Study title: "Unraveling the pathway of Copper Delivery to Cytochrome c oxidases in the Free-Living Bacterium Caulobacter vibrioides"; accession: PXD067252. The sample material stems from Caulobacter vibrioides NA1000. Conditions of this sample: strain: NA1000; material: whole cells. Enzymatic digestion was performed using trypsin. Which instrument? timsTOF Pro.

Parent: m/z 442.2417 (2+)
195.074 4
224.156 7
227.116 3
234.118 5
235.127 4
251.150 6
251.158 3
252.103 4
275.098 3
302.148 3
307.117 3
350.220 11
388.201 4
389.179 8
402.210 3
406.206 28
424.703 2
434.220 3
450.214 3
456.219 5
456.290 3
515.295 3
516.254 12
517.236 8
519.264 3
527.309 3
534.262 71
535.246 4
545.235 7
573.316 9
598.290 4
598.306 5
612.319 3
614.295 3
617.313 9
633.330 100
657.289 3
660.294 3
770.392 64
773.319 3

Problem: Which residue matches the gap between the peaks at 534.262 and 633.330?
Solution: Delta = 99.068; match: valine (V) (residue mass 99.068).

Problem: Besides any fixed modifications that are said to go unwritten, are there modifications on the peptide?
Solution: Negative.

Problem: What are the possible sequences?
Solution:
1. IHVQSSGR (99%)

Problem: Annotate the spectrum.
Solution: 251.150 -> b(2); 302.148 -> y(3)-17; 350.220 -> b(3); 388.201 -> y(4)-18; 389.179 -> y(4)-17; 406.206 -> y(4); 516.254 -> y(5)-18; 517.236 -> y(5)-17; 534.262 -> y(5); 633.330 -> y(6); 770.392 -> y(7)

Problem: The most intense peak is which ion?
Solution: The peak at m/z 633.330 is the ion y(6), which here means the last 6 residues (VQSSGR), charge 1+.

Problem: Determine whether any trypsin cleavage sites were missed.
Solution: No, none.

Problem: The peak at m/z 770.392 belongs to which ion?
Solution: m/z 770.392 represents y(7), namely the last 7 residues (HVQSSGR), charge 1+.